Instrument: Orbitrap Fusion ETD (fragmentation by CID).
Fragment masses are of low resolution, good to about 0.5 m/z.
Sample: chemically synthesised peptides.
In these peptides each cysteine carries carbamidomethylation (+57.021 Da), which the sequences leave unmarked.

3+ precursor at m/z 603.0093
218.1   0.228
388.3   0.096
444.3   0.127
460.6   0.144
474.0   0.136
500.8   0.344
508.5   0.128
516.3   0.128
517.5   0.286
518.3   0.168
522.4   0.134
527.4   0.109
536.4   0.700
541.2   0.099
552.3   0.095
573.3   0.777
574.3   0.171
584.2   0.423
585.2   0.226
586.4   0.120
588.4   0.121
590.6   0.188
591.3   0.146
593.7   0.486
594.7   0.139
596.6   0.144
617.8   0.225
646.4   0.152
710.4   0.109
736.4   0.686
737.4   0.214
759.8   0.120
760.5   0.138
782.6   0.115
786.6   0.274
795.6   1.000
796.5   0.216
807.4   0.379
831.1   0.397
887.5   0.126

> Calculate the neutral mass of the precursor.
1806.006 Da; that is (m/z − 1.00728) times 3.

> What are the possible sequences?
KWASSTILLAYGQVAAK
Chance of being right: 0.99
Lower-ranked matches: none close

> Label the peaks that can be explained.
218.1  y2
388.3  y4
444.3  b8^2
460.6  y9^2
500.8  b9^2
516.3  y5
517.5  y10^2
527.4  b10-H2O^2
536.4  b10^2
573.3  y6
574.3  y6 isotope
617.8  b11^2
646.4  b12^2
710.4  b13^2
736.4  y7
737.4  y7 isotope
759.8  b14^2
786.6  b15-H2O^2
795.6  b15^2
807.4  y8
831.1  b16^2
887.5  b8

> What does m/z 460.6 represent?
Peak m/z 460.6 -> y9^2: the last 9 residues (LAYGQVAAK), charge 2+.